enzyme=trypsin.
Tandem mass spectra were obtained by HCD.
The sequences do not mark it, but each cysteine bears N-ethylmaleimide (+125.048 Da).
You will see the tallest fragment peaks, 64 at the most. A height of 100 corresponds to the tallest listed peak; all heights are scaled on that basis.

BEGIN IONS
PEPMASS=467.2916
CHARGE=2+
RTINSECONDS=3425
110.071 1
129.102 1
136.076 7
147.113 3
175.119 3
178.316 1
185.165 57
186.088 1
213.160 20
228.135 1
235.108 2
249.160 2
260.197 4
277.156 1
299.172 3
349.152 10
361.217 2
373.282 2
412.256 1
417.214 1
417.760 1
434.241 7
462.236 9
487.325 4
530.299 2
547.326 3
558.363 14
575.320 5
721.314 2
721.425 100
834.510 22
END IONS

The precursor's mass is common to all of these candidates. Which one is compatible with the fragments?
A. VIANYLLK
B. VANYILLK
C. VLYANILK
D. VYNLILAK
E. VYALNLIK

C, namely VLYANILK. Matched fragment ions of the b and y series: 8 for A, 5 for B, 10 for C, 3 for D and 6 for E.

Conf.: 99%
Fragment matches: 129.102 [y1-H2O], 136.076 [immonium Y], 147.113 [y1], 185.165 [a2], 186.088 [internal AN], 213.160 [b2], 228.135 [internal NI], 235.108 [internal YA], 249.160 [internal LY-CO], 260.197 [y2], 277.156 [internal LY], 299.172 [internal ANI], 349.152 [internal YAN], 361.217 [y6++], 373.282 [y3], 412.256 [internal ANIL], 417.760 [y7++], 462.236 [internal LYAN], 487.325 [y4], 558.363 [y5], 721.425 [y6], 834.510 [y7]